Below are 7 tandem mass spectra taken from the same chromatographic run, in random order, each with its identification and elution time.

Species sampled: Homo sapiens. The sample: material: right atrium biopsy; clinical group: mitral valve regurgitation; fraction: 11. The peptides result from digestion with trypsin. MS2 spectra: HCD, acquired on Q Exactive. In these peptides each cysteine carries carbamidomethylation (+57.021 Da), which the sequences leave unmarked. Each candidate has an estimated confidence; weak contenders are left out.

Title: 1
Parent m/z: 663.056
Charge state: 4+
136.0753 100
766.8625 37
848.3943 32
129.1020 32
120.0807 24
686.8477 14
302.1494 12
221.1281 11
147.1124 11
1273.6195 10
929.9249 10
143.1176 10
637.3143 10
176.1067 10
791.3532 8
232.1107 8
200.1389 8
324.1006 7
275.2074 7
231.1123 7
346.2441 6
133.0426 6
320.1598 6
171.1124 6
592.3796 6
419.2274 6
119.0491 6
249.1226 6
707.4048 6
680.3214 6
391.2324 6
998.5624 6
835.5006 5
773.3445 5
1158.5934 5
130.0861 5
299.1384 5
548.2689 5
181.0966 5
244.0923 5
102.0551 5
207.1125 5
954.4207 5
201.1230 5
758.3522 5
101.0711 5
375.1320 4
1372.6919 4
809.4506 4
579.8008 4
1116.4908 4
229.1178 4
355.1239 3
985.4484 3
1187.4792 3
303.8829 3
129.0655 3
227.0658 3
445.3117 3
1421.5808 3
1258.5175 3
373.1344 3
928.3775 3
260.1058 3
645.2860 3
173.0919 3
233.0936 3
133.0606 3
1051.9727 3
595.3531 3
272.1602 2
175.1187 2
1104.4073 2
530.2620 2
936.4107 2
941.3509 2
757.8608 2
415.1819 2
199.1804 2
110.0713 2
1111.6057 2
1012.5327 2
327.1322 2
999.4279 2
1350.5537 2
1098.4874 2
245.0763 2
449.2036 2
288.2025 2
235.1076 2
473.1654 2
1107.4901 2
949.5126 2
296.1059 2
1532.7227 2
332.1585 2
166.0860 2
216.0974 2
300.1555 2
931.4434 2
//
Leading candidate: FTAVEDQYYCVDCYKN(+0.98)FVAKK
Confidence in the match: 99%
Assigned peaks:
- imm(Q), 101.0711
- imm(E), 102.0551
- imm(F), 120.0807
- y(1)-H2O, 129.1020
- y(1)-NH3, 130.0861
- imm(C(cam)), 133.0426
- imm(Y), 136.0753
- internal AV-CO, 143.1176
- y(1), 147.1124
- internal AV, 171.1124
- internal TA, 173.0919
- internal AK, 200.1389
- internal VE-CO, 201.1230
- internal DQ-CO, 216.0974
- a(2), 221.1281
- internal ED-H2O, 227.0658
- internal VE, 229.1178
- b(2)-H2O, 231.1123
- internal CV-CO, 232.1107
- internal DQ, 244.0923
- internal ED, 245.0763
- b(2), 249.1226
- internal CV, 260.1058
- internal TAV, 272.1602
- y(2), 275.2074
- internal YC-CO, 296.1059
- internal YY-CO, 299.1384
- internal AVE, 300.1555
- b(3)-H2O, 302.1494
- b(3), 320.1598
- internal YC, 324.1006
- internal YY, 327.1322
- y(3), 346.2441
- internal EDQ-H2O, 355.1239
- internal EDQ, 373.1344
- internal CVD, 375.1320
- a(4), 391.2324
- internal AVED, 415.1819
- b(4), 419.2274
- y(4), 445.3117
- b(5)-H2O, 530.2620
- b(5), 548.2689
- y(9)(2+), 579.8008
- y(5), 592.3796
- y(10)(2+), 637.3143
- b(6)-H2O, 645.2860
- y(11)(2+), 686.8477
- y(6), 707.4048
- y(12)-H2O(2+), 757.8608
- y(12)-NH3(2+), 758.3522
- y(12)(2+), 766.8625
- b(7)-H2O, 773.3445
- b(7), 791.3532
- y(7), 835.5006
- y(13)(2+), 848.3943
- y(14)(2+), 929.9249
- b(8)-H2O, 936.4107
- b(8), 954.4207
- y(15)-NH3(2+), 985.4484
- y(8), 998.5624
- y(9), 1158.5934
- y(10), 1273.6195
- y(11), 1372.6919
- y(12), 1532.7227
Elution time: 45.6 minutes

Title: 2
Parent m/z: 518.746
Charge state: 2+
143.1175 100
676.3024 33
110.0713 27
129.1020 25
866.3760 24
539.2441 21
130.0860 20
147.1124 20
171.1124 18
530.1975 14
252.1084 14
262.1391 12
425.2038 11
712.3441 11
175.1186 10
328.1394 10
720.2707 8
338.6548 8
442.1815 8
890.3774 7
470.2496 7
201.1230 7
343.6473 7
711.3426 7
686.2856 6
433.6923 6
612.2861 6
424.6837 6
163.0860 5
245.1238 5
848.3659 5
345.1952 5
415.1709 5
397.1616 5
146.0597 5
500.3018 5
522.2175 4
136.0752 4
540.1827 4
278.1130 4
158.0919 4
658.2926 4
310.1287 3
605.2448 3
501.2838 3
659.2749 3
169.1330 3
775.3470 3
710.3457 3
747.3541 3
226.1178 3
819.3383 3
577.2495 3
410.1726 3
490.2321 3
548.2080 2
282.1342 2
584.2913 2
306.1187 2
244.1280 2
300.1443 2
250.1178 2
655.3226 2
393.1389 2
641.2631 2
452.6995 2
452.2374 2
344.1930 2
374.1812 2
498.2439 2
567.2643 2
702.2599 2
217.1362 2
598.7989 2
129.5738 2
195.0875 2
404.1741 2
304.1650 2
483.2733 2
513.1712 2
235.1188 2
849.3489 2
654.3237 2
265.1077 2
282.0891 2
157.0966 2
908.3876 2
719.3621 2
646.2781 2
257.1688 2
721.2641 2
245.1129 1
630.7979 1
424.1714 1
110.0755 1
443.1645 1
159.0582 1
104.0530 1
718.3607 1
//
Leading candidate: GIW(+3.99)HNYDK
Confidence in the match: 90%
Assigned peaks:
- imm(H), 110.0713
- y(1)-H2O, 129.1020
- y(1)-NH3, 130.0860
- imm(Y), 136.0752
- a(2), 143.1175
- y(1), 147.1124
- b(2), 171.1124
- y(2)-H2O, 244.1280
- y(2)-NH3, 245.1129
- internal NY-CO, 250.1178
- internal HN, 252.1084
- y(2), 262.1391
- internal NY, 278.1130
- internal W(+3.99)H-CO, 300.1443
- internal IW(+3.99), 304.1650
- internal W(+3.99)H, 328.1394
- y(5)(2+), 338.6548
- internal NYD, 393.1389
- internal HNY, 415.1709
- y(6)-H2O(2+), 424.6837
- y(3), 425.2038
- y(6)(2+), 433.6923
- internal W(+3.99)HN, 442.1815
- a(4), 470.2496
- y(7)(2+), 490.2321
- b(4), 498.2439
- y(4)-NH3, 522.2175
- internal HNYD, 530.1975
- y(4), 539.2441
- a(5), 584.2913
- internal W(+3.99)HNY, 605.2448
- b(5), 612.2861
- y(5)-H2O, 658.2926
- y(5)-NH3, 659.2749
- y(5), 676.3024
- a(6), 747.3541
- b(6), 775.3470
- y(6)-H2O, 848.3659
- y(6)-NH3, 849.3489
- y(6), 866.3760
- b(7), 890.3774
Elution time: 12.5 minutes

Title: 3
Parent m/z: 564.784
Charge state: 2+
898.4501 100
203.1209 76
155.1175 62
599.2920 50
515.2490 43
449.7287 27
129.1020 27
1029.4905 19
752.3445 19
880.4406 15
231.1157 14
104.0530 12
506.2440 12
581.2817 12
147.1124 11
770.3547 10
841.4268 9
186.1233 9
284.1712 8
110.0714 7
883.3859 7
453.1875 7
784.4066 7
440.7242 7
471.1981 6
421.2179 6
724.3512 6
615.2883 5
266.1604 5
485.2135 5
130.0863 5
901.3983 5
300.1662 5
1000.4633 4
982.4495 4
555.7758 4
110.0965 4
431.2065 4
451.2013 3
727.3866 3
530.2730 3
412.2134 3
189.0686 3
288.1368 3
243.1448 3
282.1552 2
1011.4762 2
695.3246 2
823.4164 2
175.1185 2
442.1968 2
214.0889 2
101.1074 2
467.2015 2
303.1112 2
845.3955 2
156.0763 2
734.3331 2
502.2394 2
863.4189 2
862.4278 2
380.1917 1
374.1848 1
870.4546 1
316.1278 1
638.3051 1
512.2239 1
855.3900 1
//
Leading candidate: VMGGGKPW(+31.99)HK
Confidence in the match: 90%
Assigned peaks:
- imm(K), 101.1074
- imm(M), 104.0530
- imm(H), 110.0714
- y(1)-H2O, 129.1020
- y(1)-NH3, 130.0863
- y(1), 147.1124
- internal GK, 186.1233
- internal MG, 189.0686
- a(2), 203.1209
- b(2), 231.1157
- internal GGK, 243.1448
- y(2)-H2O, 266.1604
- y(2), 284.1712
- b(3), 288.1368
- internal GGGK, 300.1662
- internal MGGG, 303.1112
- internal PW(+31.99), 316.1278
- y(7)(2+), 421.2179
- y(8)(2+), 449.7287
- internal PW(+31.99)H, 453.1875
- y(3)-NH3, 485.2135
- y(3), 502.2394
- y(9)(2+), 515.2490
- b(6), 530.2730
- prec-H2O(2+), 555.7758
- y(4)-H2O, 581.2817
- y(4), 599.2920
- y(5), 727.3866
- y(6), 784.4066
- y(7), 841.4268
- b(8), 845.3955
- y(8), 898.4501
- b(9), 982.4495
- y(9), 1029.4905
Elution time: 8.2 minutes

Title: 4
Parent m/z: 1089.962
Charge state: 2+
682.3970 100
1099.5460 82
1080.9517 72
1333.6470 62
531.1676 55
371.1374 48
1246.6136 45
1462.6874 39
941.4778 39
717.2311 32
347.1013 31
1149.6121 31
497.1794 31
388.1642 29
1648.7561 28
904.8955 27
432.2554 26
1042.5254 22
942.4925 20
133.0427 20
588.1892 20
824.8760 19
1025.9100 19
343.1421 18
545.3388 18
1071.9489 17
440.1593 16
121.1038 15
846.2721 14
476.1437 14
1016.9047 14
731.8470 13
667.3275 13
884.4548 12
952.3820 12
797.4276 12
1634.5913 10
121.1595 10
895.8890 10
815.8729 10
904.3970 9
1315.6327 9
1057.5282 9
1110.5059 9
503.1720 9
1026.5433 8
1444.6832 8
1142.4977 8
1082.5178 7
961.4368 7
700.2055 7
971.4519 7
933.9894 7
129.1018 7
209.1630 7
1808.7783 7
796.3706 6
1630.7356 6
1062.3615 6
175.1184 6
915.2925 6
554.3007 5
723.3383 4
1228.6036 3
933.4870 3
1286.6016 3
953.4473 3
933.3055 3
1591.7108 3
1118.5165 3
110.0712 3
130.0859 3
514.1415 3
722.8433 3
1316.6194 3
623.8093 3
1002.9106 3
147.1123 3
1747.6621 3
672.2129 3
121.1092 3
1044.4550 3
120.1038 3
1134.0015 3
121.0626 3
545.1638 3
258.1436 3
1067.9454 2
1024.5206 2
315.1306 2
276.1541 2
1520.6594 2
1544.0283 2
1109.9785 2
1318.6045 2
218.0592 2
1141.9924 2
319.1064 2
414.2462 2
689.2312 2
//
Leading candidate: CN(-17.03)LCGEESFGTGSDHLREK
Confidence in the match: 90%
Assigned peaks:
- imm(H), 110.0712
- y(1)-H2O, 129.1018
- y(1)-NH3, 130.0859
- a(1), 133.0427
- y(1), 147.1123
- internal CG, 218.0592
- y(2)-H2O, 258.1436
- y(2), 276.1541
- a(3), 343.1421
- internal CGE, 347.1013
- b(3), 371.1374
- y(3)-H2O, 414.2462
- y(3), 432.2554
- internal CGEE, 476.1437
- a(4), 503.1720
- b(4)-NH3, 514.1415
- b(4), 531.1676
- y(4), 545.3388
- b(5), 588.1892
- y(11)(2+), 623.8093
- y(12)(2+), 667.3275
- y(5), 682.3970
- a(6), 689.2312
- b(6)-NH3, 700.2055
- b(6), 717.2311
- y(13)-H2O(2+), 722.8433
- y(13)-NH3(2+), 723.3383
- y(13)(2+), 731.8470
- y(14)(2+), 796.3706
- y(6), 797.4276
- y(15)-H2O(2+), 815.8729
- y(15)(2+), 824.8760
- b(7), 846.2721
- y(7), 884.4548
- y(16)-H2O(2+), 895.8890
- y(16)(2+), 904.8955
- b(8)-H2O, 915.2925
- b(8), 933.3055
- y(8), 941.4778
- b(17)(2+), 952.3820
- y(17)(2+), 961.4368
- b(18)(2+), 1016.9047
- y(9)-H2O, 1024.5206
- y(9), 1042.5254
- b(9)-H2O, 1062.3615
- prec-H2O(2+), 1080.9517
- y(10)-NH3, 1082.5178
- y(10), 1099.5460
- y(11)-H2O, 1228.6036
- y(11), 1246.6136
- y(12)-H2O, 1315.6327
- y(12)-NH3, 1316.6194
- y(12), 1333.6470
- y(13)-H2O, 1444.6832
- y(13), 1462.6874
- y(15)-H2O, 1630.7356
- b(15), 1634.5913
- y(15), 1648.7561
- b(16), 1747.6621
- y(16), 1808.7783
Elution time: 34.5 minutes

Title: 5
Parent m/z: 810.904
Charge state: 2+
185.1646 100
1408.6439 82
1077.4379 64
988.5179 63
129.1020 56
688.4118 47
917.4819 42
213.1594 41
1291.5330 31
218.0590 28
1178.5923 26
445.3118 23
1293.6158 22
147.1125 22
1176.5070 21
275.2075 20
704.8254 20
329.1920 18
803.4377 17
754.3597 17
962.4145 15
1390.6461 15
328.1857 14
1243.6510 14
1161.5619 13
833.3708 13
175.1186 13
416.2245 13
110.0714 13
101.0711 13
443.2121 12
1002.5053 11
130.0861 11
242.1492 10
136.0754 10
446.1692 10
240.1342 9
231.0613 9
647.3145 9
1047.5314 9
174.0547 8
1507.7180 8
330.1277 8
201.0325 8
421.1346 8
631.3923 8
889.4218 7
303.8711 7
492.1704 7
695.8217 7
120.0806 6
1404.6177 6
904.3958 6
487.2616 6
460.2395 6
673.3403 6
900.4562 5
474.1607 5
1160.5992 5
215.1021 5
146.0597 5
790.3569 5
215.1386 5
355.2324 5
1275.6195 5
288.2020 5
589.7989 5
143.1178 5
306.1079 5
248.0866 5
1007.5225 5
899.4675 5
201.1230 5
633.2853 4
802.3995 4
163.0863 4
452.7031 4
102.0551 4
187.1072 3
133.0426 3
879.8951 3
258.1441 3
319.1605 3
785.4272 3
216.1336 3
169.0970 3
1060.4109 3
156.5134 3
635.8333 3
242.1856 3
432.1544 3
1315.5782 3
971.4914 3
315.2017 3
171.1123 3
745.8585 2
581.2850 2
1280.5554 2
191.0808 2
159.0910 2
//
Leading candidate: IVDDW(+3.99)ANDGWGLKK
Confidence in the match: 90%
Assigned peaks:
- y(1)-H2O, 129.1020
- y(1)-NH3, 130.0861
- internal GL-CO, 143.1178
- y(1), 147.1125
- imm(W), 159.0910
- internal GL, 171.1123
- a(2), 185.1646
- internal VD-CO, 187.1072
- b(2), 213.1594
- internal VD, 215.1021
- internal DD, 231.0613
- internal LK, 242.1856
- y(2), 275.2075
- internal DW(+3.99), 306.1079
- b(3), 328.1857
- internal VDD, 330.1277
- internal DDW(+3.99), 421.1346
- b(4), 443.2121
- y(4), 445.3118
- internal DDW(+3.99)A, 492.1704
- y(10)-NH3(2+), 581.2850
- y(10)(2+), 589.7989
- y(5), 631.3923
- b(5), 633.2853
- y(11)(2+), 647.3145
- y(6), 688.4118
- y(12)-H2O(2+), 695.8217
- y(12)(2+), 704.8254
- y(13)(2+), 754.3597
- y(7)-H2O, 785.4272
- y(7), 803.4377
- y(8)-H2O, 899.4675
- y(8)-NH3, 900.4562
- y(8), 917.4819
- y(9)-NH3, 971.4914
- y(9), 988.5179
- y(10)-NH3, 1161.5619
- y(10), 1178.5923
- y(11), 1293.6158
- y(12)-H2O, 1390.6461
- y(12), 1408.6439
- y(13), 1507.7180
Elution time: 38.9 minutes

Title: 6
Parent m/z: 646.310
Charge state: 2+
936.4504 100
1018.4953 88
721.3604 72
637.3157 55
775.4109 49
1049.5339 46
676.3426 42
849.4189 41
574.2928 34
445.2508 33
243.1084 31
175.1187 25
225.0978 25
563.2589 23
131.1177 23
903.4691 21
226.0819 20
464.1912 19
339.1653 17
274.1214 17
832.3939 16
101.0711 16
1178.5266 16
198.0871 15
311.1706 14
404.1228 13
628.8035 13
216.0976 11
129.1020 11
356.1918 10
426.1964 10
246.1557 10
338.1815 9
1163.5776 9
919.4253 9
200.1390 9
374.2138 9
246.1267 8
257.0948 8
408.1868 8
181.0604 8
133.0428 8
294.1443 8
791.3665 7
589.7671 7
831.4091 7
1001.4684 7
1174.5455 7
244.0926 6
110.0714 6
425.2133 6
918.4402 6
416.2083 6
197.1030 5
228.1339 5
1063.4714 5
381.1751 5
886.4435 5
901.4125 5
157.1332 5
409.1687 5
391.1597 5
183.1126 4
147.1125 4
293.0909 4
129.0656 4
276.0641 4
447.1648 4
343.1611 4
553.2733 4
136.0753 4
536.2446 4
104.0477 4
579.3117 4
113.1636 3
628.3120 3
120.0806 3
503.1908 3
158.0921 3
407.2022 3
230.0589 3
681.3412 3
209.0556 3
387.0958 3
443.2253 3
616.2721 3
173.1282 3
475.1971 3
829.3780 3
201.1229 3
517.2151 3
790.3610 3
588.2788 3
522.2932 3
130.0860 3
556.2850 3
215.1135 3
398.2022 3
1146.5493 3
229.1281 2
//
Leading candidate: ICN(+0.98)QVLVCER
Confidence in the match: 99%
Assigned peaks:
- imm(Q), 101.0711
- imm(C(cam)), 133.0428
- y(1)-NH3, 158.0921
- y(1), 175.1187
- a(2), 246.1267
- b(2), 274.1214
- internal N(+0.98)QV, 343.1611
- internal CN(+0.98)Q, 404.1228
- y(3)-NH3, 447.1648
- y(3), 464.1912
- internal CN(+0.98)QV, 503.1908
- y(4), 563.2589
- a(5), 588.2788
- y(9)(2+), 589.7671
- b(5), 616.2721
- y(5), 676.3426
- y(6), 775.4109
- y(7)-NH3, 886.4435
- y(7), 903.4691
- y(8)-NH3, 1001.4684
- y(8), 1018.4953
- y(9), 1178.5266
Elution time: 26.6 minutes

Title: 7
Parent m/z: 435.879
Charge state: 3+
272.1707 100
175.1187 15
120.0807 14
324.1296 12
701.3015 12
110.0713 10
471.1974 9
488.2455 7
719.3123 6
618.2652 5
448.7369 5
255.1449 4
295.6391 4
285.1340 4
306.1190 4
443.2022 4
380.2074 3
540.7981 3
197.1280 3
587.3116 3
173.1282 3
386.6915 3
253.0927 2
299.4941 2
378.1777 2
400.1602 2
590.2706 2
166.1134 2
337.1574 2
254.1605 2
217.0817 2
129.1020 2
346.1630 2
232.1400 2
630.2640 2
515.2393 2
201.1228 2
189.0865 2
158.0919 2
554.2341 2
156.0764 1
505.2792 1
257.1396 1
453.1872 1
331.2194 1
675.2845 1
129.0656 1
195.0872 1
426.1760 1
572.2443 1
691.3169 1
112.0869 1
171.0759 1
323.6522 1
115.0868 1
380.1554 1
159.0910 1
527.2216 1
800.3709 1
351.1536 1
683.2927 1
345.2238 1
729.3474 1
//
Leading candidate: AN(+0.98)HFFTVTDPR
Confidence in the match: 95%
Assigned peaks:
- imm(H), 110.0713
- imm(R-NH3), 112.0869
- imm(F), 120.0807
- y(1)-NH3, 158.0919
- internal TV-CO, 173.1282
- y(1), 175.1187
- internal TD-CO, 189.0865
- internal TV, 201.1228
- internal TD, 217.0817
- internal N(+0.98)H, 253.0927
- y(2)-H2O, 254.1605
- y(2)-NH3, 255.1449
- internal HF-CO, 257.1396
- y(2), 272.1707
- internal HF, 285.1340
- b(3)-H2O, 306.1190
- b(3), 324.1296
- b(6)-H2O(2+), 351.1536
- internal N(+0.98)HF, 400.1602
- a(4), 443.2022
- b(4)-H2O, 453.1872
- b(4), 471.1974
- y(4), 488.2455
- y(5), 587.3116
- a(5), 590.2706
- b(5), 618.2652
- a(6), 691.3169
- b(6)-H2O, 701.3015
- b(6), 719.3123
- b(7)-H2O, 800.3709
Elution time: 30.5 minutes